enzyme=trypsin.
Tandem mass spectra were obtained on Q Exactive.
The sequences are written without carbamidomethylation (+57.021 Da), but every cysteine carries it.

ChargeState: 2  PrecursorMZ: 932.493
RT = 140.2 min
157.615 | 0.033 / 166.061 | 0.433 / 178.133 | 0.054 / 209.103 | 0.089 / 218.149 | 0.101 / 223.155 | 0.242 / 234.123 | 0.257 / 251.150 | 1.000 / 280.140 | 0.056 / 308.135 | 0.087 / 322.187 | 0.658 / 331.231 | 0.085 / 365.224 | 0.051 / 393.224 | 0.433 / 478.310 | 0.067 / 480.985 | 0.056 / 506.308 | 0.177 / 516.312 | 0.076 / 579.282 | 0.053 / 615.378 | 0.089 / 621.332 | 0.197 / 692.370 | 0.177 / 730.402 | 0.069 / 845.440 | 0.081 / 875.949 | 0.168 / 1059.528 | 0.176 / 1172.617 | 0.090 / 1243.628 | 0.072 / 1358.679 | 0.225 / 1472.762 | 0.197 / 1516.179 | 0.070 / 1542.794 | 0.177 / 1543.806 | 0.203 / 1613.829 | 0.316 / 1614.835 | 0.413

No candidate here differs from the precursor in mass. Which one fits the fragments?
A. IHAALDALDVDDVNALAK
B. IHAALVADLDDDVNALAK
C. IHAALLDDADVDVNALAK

IHAALDALDVDDVNALAK, listed as A. Matching the b and y ions to the spectrum gives 18 for A, 14 for B and 13 for C.

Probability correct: 99%
Fragment matches:
209.103: internal HA
218.149: y2
223.155: a2
251.150: b2
280.140: internal HAA
322.187: b3
331.231: y3
393.224: b4
478.310: a5
506.308: b5
516.312: y5
615.378: y6
621.332: b6
692.370: b7
730.402: y7
845.440: y8
875.949: y17 2+
1059.528: y10
1172.617: y11
1358.679: y13
1542.794: y15
1543.806: y15 M+1
1613.829: y16
1614.835: y16 M+1